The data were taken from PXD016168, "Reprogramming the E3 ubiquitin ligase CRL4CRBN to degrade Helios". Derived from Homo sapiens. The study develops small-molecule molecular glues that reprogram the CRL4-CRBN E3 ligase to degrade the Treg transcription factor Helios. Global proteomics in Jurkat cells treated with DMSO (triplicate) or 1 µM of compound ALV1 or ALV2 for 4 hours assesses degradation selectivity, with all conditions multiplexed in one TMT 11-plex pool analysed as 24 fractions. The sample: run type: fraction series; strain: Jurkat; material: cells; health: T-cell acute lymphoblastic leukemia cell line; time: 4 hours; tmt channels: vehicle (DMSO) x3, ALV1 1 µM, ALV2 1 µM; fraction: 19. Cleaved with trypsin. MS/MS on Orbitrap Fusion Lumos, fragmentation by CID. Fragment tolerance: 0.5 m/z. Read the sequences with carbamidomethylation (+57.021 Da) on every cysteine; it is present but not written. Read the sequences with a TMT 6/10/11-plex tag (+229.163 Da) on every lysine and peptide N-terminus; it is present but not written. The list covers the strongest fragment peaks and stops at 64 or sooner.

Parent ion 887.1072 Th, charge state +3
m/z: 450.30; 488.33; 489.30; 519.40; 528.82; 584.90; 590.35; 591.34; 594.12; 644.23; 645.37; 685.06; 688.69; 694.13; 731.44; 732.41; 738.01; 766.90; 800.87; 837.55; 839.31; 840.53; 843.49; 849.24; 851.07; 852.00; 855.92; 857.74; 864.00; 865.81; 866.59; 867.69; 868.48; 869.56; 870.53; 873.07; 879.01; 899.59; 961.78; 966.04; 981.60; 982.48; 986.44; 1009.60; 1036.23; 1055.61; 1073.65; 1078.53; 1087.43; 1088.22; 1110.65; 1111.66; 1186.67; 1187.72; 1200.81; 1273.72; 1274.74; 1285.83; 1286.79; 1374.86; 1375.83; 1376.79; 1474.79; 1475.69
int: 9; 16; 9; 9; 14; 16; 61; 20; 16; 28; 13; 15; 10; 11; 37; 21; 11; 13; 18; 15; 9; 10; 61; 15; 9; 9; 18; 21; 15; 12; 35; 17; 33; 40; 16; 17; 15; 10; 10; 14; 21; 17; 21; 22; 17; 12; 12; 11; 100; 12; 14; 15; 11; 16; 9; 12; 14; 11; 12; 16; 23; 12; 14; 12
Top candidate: TTGTPPDSSLVTYELHSRPEQD [firm, 99%]
Mods: only the fixed ones
Elemental formula: C111[13C]4H180N29[15N]O42
Calculated mass: 2658.2976 Da
From protein: Dynactin subunit 2 (DCTN2, Q13561)
Species: Homo sapiens
Precursor neutral mass: 2658.300 Da
Order not fixed by the main ion series: T1-T4, P5-D7, S17-R18, P19-D22
Identified fragments:
488.33,y4
590.35,b4
591.34,b4 M+1
694.13,b12^2
731.44,y6
732.41,y6 M+1
837.55,y14^2
868.48,y7
899.59,b7
981.60,y8
982.48,y8 M+1
986.44,b8
1055.61,b9-18
1073.65,b9
1110.65,y9
1186.67,b10
1273.72,y10
1285.83,b11
1286.79,b11 M+1
1374.86,y11